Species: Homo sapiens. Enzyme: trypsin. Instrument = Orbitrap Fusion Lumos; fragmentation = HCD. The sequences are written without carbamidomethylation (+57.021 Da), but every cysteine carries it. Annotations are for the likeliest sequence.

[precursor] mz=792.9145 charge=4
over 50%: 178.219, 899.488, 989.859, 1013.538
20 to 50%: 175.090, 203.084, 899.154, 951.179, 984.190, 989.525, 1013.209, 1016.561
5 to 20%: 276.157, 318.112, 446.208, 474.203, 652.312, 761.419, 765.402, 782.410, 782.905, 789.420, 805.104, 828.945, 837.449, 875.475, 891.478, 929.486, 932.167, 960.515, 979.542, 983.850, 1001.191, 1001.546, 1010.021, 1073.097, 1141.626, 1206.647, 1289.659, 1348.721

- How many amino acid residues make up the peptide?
  27 residues in total.

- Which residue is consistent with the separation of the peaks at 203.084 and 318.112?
  Gap: 115.028 | Match: aspartate (D) | Residue mass: 115.027

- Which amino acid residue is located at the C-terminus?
  Lysine, written K.

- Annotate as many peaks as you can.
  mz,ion
276.157,y2 +EK
1001.546,y8
782.410,y13^2
1016.561,y16^2 +LK[+114.0429]I
1073.097,y17^2 +I
1141.626,y18^2 +H
761.419,y18^3
837.449,y20^3 +VE
875.475,y21^3 +N
899.154,y22^3 +A
932.167,y23^3 +V
951.179,y24^3 +G
989.525,y25^3 +D
1013.209,y26^3 +A
203.084,b2 +MA
318.112,b3 +D
474.203,b5 +GV
175.090,a2
446.208,a5
782.905,y13^2 13C
899.488,y22^3 13C
989.859,y25^3 13C
1013.538,y26^3 13C

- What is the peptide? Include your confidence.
  MADGVANVEHILK[+114.0429]IGYLNDRVDELLEK (confidence 0.98)

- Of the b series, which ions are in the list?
  b2, b3 and b5.